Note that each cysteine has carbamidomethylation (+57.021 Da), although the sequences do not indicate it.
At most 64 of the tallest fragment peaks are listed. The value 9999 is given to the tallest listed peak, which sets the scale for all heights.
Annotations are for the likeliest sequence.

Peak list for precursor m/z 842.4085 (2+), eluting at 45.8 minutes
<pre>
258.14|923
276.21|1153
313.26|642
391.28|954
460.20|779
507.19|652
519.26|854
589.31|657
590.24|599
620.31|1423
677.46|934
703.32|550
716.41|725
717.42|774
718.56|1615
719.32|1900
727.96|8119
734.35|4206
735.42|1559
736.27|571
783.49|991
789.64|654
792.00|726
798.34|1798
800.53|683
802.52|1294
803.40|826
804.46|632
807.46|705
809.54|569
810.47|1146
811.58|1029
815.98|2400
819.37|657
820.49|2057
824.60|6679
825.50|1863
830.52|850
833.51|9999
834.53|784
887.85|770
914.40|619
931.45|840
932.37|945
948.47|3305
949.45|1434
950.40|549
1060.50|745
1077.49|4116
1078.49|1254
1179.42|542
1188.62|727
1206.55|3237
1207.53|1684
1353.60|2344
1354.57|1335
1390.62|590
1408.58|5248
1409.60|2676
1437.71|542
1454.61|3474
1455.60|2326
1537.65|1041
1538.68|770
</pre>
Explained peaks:
mz,ion
276.21,y2
391.28,y3
519.26,y4
620.31,y5
734.35,y6
948.47,y8
1077.49,y9
1206.55,y10
1353.60,y11
677.46,y11^2
1454.61,y12
727.96,y12^2
792.00,y13^2
736.27,b6
950.40,b8
1408.58,b12
1537.65,b13
258.14,y2-H2O
716.41,y6-H2O
717.42,y6-NH3
931.45,y8-NH3
1060.50,y9-NH3
1188.62,y10-H2O
1437.71,y12-NH3
313.26,b3-H2O
460.20,b4-H2O
589.31,b5-H2O
719.32,b6-NH3
819.37,b7-H2O
932.37,b8-H2O
1390.62,b12-H2O
833.51,p-H2O^2
735.42,y6 iso1
949.45,y8 iso1
1078.49,y9 iso1
1207.53,y10 iso1
1354.57,y11 iso1
1409.60,b12 iso1
1455.60,y12 iso1
1538.68,b13 iso1
Assignment: TQTFEETINTKDEK (prob. 99%)
Mods: none
Elemental formula: C71H114N18O29
Calculated mass: 1682.7999 Da
Error: +1.5 ppm
Intensity explained: 72%
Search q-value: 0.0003
Observed mass: 1682.802 Da
Order not shown by the fragments: T7-I8

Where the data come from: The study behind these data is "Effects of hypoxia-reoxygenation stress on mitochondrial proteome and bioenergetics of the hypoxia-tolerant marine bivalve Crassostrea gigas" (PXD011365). Derived from Magallana gigas. Sample conditions: material: gill mitochondria; extract: phosphoprotein-enriched mitochondrial proteins. The peptides come from proteins digested with trypsin. The data were collected using CID fragmentation. Fragment masses are of low resolution, good to about 0.5 m/z.